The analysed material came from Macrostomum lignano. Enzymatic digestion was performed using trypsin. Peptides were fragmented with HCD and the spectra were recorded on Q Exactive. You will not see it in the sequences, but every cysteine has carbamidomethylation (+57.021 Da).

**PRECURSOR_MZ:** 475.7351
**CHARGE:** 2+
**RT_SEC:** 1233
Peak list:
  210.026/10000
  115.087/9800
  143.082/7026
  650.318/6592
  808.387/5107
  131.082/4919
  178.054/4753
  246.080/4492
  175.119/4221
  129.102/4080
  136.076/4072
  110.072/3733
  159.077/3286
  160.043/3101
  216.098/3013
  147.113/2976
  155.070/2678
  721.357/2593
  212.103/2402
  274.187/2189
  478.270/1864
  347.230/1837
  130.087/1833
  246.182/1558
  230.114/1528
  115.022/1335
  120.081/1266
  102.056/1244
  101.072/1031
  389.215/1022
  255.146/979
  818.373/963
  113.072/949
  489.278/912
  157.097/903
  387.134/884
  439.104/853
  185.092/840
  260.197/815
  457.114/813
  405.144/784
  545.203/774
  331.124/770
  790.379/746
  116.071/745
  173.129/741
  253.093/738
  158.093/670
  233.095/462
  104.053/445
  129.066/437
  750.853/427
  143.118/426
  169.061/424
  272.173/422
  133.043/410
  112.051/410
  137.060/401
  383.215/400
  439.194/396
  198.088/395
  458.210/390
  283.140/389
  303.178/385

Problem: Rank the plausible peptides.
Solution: AASAGDMTVK (confident)

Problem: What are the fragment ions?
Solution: 115.087: a2 | 143.082: b2 | 650.318: y6 | 808.387: y8 | 129.102: y1-H2O | 216.098: int SAG | 147.113: y1 | 721.357: y7 | 212.103: b3-H2O | 478.270: y4 | 347.230: y3 | 130.087: y1-NH3 | 246.182: y2 | 230.114: b3 | 405.144: int GDMT | 331.124: int SAGD | 790.379: y8-H2O | 104.053: imm(M) | 198.088: int SAG-H2O | 283.140: b4-H2O

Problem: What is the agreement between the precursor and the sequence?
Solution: Calculated m/z: 475.7342; error: +1.9 ppm.

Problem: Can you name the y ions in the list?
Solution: y1, y2, y3, y4, y6, y7 and y8.

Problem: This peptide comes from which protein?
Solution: WSC domain-containing protein (BOX15_Mlig032065g1, A0A267G580), residues 1362 to 1371 (not unique: other genes encoding it, 5).